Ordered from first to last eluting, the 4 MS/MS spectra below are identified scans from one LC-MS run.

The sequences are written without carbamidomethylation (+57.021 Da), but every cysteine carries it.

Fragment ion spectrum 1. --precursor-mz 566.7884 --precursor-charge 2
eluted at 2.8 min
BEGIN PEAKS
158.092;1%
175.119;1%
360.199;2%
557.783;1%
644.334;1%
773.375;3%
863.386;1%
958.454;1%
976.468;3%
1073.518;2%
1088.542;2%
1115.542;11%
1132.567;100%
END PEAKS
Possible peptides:
1) RLGSTEEAGGR (confidence 0.90)
Modified residues: none; Molecular formula: C44H77N17O18; Calculated monoisotopic mass: 1131.5632 Da; Intensity explained: 89%
Peaks accounted for:
BEGIN PEAKS
158.092;1% y1-NH3+
175.119;1% y1+
360.199;2% y4+
557.783;1% prec-H2O++
644.334;1% b6+
773.375;3% b7+
863.386;1% y9+
958.454;1% b10+
976.468;3% y10+
1073.518;2% ?
1088.542;2% ?
1115.542;11% ?
1132.567;100% prec+
END PEAKS

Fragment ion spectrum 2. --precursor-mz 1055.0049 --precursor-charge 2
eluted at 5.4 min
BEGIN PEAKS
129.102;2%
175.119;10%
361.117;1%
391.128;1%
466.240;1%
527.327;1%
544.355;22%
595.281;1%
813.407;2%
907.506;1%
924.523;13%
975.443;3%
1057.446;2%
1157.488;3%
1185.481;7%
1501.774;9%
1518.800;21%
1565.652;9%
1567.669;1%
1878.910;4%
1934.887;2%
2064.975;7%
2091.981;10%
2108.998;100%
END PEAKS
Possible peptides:
1) TECAEPPRDEPPADGALKR (confidence 0.90)
Modified residues: only the fixed ones; Molecular formula: C87H141N27O32S; Calculated monoisotopic mass: 2107.9957 Da; Intensity explained: 88%
Peaks accounted for:
BEGIN PEAKS
129.102;2% ?
175.119;10% y1+
361.117;1% int ECA
391.128;1% b3+
466.240;1% int PPRD
527.327;1% y5-NH3+
544.355;22% y5+
595.281;1% int PPRDE
813.407;2% ?
907.506;1% y9-NH3+
924.523;13% y9+
975.443;3% ?
1057.446;2% ?
1157.488;3% a10+
1185.481;7% b10+
1501.774;9% y14-NH3+
1518.800;21% y14+
1565.652;9% b14+
1567.669;1% ?
1878.910;4% y17+
1934.887;2% b18+
2064.975;7% ?
2091.981;10% ?
2108.998;100% prec+
END PEAKS

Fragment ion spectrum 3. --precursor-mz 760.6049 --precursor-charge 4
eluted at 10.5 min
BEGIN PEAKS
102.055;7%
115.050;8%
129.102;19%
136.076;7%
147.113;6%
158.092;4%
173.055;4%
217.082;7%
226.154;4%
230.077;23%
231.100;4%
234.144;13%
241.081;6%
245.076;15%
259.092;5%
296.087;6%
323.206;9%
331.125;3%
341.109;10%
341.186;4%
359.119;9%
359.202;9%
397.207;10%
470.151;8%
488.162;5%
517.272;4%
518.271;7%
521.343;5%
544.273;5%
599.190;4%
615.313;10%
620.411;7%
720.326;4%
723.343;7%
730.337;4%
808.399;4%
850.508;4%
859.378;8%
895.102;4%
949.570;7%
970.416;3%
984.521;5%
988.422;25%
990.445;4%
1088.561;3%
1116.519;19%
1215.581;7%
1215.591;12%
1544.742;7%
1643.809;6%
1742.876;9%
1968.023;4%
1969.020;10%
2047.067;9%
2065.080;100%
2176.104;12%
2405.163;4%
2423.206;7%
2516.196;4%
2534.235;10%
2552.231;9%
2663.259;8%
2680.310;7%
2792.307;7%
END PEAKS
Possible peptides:
1) GGDEEENDEPPKVVVTEVKEEDAFYSK (confidence 0.99)
Modified residues: none; Molecular formula: C131H199N31O52; Calculated monoisotopic mass: 3038.3880 Da; Intensity explained: 85%
Peaks accounted for:
BEGIN PEAKS
102.055;7% imm E
115.050;8% b2+
129.102;19% y1-H2O+
136.076;7% imm Y
147.113;6% y1+
158.092;4% ?
173.055;4% int GD
217.082;7% int DE-CO
226.154;4% int PK
230.077;23% b3+
231.100;4% ?
234.144;13% y2+
241.081;6% int EE-H2O
245.076;15% int DE
259.092;5% int EE
296.087;6% ?
323.206;9% int PPK
331.125;3% a4+
341.109;10% b4-H2O+
341.186;4% ?
359.119;9% b4+
359.202;9% ?
397.207;10% y3+
470.151;8% b5-H2O+
488.162;5% b5+
517.272;4% ?
518.271;7% ?
521.343;5% int PPKVV
544.273;5% y4+
599.190;4% b6-H2O+
615.313;10% y5+
620.411;7% int PPKVVV
720.326;4% ?
723.343;7% y12++
730.337;4% y6+
808.399;4% y21+++
850.508;4% ?
859.378;8% y7+
895.102;4% ?
949.570;7% ?
970.416;3% y8-H2O+
984.521;5% y17++
988.422;25% y8+
990.445;4% ?
1088.561;3% y19-H2O++
1116.519;19% y9+
1215.581;7% ?
1215.591;12% y10+
1544.742;7% y13+
1643.809;6% y14+
1742.876;9% y15+
1968.023;4% y17+
1969.020;10% ?
2047.067;9% y18-H2O+
2065.080;100% y18+
2176.104;12% y19-H2O+
2405.163;4% y21-H2O+
2423.206;7% y21+
2516.196;4% ?
2534.235;10% y22-H2O+
2552.231;9% y22+
2663.259;8% y23-H2O+
2680.310;7% ?
2792.307;7% y24-H2O+
END PEAKS

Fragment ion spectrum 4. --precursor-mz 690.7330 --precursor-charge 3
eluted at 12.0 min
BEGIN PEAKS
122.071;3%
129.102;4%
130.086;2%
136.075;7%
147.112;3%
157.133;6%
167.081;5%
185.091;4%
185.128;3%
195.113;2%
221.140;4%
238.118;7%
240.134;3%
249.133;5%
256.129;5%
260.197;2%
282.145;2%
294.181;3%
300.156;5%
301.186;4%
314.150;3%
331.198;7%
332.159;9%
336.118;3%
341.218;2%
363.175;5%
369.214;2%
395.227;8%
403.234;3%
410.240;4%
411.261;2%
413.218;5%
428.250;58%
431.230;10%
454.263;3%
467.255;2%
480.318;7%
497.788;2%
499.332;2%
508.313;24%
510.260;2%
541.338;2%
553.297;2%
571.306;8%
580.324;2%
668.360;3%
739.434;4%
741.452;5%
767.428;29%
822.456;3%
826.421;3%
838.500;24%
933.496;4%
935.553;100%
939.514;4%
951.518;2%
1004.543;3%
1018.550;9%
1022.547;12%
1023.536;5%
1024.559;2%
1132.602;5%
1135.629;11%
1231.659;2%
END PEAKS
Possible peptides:
1) ALEKEPVPSALPPSLIPPSK (confidence 0.99)
Modified residues: none; Molecular formula: C96H160N22O28; Calculated monoisotopic mass: 2069.1772 Da; Intensity explained: 75%
Peaks accounted for:
BEGIN PEAKS
122.071;3% ?
129.102;4% y1-H2O+
130.086;2% y1-NH3+
136.075;7% ?
147.112;3% y1+
157.133;6% a2+
167.081;5% int PS-H2O
185.091;4% int PS
185.128;3% b2+
195.113;2% int PP
221.140;4% ?
238.118;7% int PSA-H2O
240.134;3% ?
249.133;5% ?
256.129;5% int PSA
260.197;2% ?
282.145;2% int PPS
294.181;3% int PVP
300.156;5% ?
301.186;4% ?
314.150;3% ?
331.198;7% y3+
332.159;9% ?
336.118;3% ?
341.218;2% ?
363.175;5% ?
369.214;2% int PSAL
395.227;8% int LPPS
403.234;3% ?
410.240;4% y4-H2O+
411.261;2% int PSLI
413.218;5% ?
428.250;58% y4+
431.230;10% ?
454.263;3% int KEPV
467.255;2% b9-H2O++
480.318;7% ?
497.788;2% ?
499.332;2% ?
508.313;24% int PPSLI
510.260;2% ?
541.338;2% y5+
553.297;2% b5-H2O+
571.306;8% b5+
580.324;2% ?
668.360;3% b6+
739.434;4% a7+
741.452;5% y7+
767.428;29% b7+
822.456;3% ?
826.421;3% ?
838.500;24% y8+
933.496;4% b9-H2O+
935.553;100% y9+
939.514;4% ?
951.518;2% b9+
1004.543;3% b10-H2O+
1018.550;9% ?
1022.547;12% b10+
1023.536;5% ?
1024.559;2% ?
1132.602;5% ?
1135.629;11% b11+
1231.659;2% ?
END PEAKS

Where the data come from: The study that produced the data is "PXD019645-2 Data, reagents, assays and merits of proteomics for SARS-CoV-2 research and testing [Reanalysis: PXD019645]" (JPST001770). Proteins were digested with trypsin. The experiment used Orbitrap Fusion Lumos as its mass spectrometer.